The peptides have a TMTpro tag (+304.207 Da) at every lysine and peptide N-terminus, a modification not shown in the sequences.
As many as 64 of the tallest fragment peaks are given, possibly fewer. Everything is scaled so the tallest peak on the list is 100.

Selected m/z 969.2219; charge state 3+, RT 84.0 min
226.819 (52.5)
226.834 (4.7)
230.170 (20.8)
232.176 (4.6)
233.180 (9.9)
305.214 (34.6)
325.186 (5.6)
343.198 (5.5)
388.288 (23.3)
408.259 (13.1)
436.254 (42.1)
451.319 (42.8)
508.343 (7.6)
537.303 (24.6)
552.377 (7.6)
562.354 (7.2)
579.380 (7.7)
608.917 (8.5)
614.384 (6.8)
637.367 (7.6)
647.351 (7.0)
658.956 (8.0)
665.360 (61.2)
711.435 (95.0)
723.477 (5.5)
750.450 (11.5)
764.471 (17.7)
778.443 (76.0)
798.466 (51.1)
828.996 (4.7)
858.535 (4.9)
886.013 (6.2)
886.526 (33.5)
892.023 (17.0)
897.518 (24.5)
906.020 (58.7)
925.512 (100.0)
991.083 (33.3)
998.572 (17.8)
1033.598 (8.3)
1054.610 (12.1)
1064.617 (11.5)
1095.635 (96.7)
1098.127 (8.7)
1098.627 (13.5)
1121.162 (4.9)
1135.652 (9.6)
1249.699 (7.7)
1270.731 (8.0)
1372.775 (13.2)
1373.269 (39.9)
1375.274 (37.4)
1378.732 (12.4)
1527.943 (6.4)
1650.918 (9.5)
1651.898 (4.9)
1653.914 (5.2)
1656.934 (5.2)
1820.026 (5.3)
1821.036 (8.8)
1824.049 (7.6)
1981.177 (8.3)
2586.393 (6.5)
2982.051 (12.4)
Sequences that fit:
1) MTQLFPLNEKPSLSPYK: 90%
Modifications: only the fixed ones
Elemental formula: C116[13C]21H220N24[15N]6O35S
Calculated mass: 2904.6605 Da
Precursor error: -5.7 ppm
Bond coverage: 13 of 16
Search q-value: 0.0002
Taxon: Bdellovibrio bacteriovorus
Explained peaks:
226.819 (52.5) [?]
226.834 (4.7) [?]
230.170 (20.8) [?]
232.176 (4.6) [?]
233.180 (9.9) [?]
305.214 (34.6) [whole tag]
325.186 (5.6) [int(PLN)]
343.198 (5.5) [int(TQL)]
388.288 (23.3) [?]
408.259 (13.1) [a1+]
436.254 (42.1) [b1+]
451.319 (42.8) [y1+]
508.343 (7.6) [?]
537.303 (24.6) [b2+]
552.377 (7.6) [?]
562.354 (7.2) [int(EK)]
579.380 (7.7) [?]
608.917 (8.5) [?]
614.384 (6.8) [y2+]
637.367 (7.6) [a3+]
647.351 (7.0) [b3-H2O+]
658.956 (8.0) [?]
665.360 (61.2) [b3+]
711.435 (95.0) [y3+]
723.477 (5.5) [?]
750.450 (11.5) [a4+]
764.471 (17.7) [y8++]
778.443 (76.0) [b4+]
798.466 (51.1) [y4+]
828.996 (4.7) [y9++]
858.535 (4.9) [?]
886.013 (6.2) [y10++]
886.526 (33.5) [int(PLNEK)]
892.023 (17.0) [?]
897.518 (24.5) [a5+]
906.020 (58.7) [b10++]
925.512 (100.0) [b5+]
991.083 (33.3) [y12++]
998.572 (17.8) [?]
1033.598 (8.3) [?]
1054.610 (12.1) [b13++]
1064.617 (11.5) [y13++]
1095.635 (96.7) [y7+]
1098.127 (8.7) [b14++]
1098.627 (13.5) [b14++ isotope]
1121.162 (4.9) [y14++]
1135.652 (9.6) [b7+]
1249.699 (7.7) [b8+]
1270.731 (8.0) [?]
1372.775 (13.2) [?]
1373.269 (39.9) [?]
1375.274 (37.4) [?]
1378.732 (12.4) [b9+]
1527.943 (6.4) [y8+]
1650.918 (9.5) [?]
1651.898 (4.9) [?]
1653.914 (5.2) [?]
1656.934 (5.2) [?]
1820.026 (5.3) [?]
1821.036 (8.8) [?]
1824.049 (7.6) [?]
1981.177 (8.3) [y12+]
2586.393 (6.5) [?]
2982.051 (12.4) [?]

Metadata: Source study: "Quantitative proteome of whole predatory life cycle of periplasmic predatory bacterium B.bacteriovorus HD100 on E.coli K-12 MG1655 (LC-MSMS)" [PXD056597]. The sample is from Bdellovibrio bacteriovorus HD100. Protease: trypsin. Spectra from Orbitrap Fusion Lumos.